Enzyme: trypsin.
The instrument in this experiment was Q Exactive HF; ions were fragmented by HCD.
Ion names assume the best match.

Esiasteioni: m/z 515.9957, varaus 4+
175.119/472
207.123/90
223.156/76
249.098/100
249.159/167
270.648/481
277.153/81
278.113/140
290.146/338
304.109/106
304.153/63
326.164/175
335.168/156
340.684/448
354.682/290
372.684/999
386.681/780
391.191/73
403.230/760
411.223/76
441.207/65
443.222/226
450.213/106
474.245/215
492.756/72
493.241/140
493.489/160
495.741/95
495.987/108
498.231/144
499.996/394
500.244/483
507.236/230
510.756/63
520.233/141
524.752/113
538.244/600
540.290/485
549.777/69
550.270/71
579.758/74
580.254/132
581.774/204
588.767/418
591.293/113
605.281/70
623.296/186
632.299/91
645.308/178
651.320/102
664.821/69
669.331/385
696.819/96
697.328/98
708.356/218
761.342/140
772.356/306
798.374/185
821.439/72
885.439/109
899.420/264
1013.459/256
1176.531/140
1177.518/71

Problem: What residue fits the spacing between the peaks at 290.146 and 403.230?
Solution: Delta = 113.084; match: leucine or isoleucine (L/I) (residue mass 113.084).

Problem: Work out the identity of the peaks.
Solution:
ion	m/z
y1	175.119
internal-IY-28	249.159
y4^2	270.648
internal-IY	277.153
internal-YN	278.113
y2	290.146
y5-18^2	326.164
y5^2	335.168
b6^2	386.681
y3	403.230
y7-18^2	441.207
b7^2	443.222
y7^2	450.213
b4-64	474.245
y8-18^2	498.231
prec-64^4	499.996
prec-64^4 isotope	500.244
y8^2	507.236
b4-18	520.233
b8^2	524.752
b4	538.244
y4	540.290
y9-18^2	579.758
y9-17^2	580.254
b9^2	581.774
y9^2	588.767
b10-18^2	623.296
b10^2	632.299
y10^2	645.308
y5-18	651.320
y5	669.331
b11^2	696.819
b6-64	708.356
b12^2	761.342
b6	772.356
y6	798.374
b7-64	821.439
b7	885.439
y7	899.420
y8	1013.459
y9	1176.531

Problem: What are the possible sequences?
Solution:
1. M(+15.99)RFSPHIYNTEEHIDR, probability 0.99

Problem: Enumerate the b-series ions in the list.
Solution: b4, b6, b7, b8, b9, b10, b11 and b12.

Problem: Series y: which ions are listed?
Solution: y1, y2, y3, y4, y5, y6, y7, y8, y9 and y10.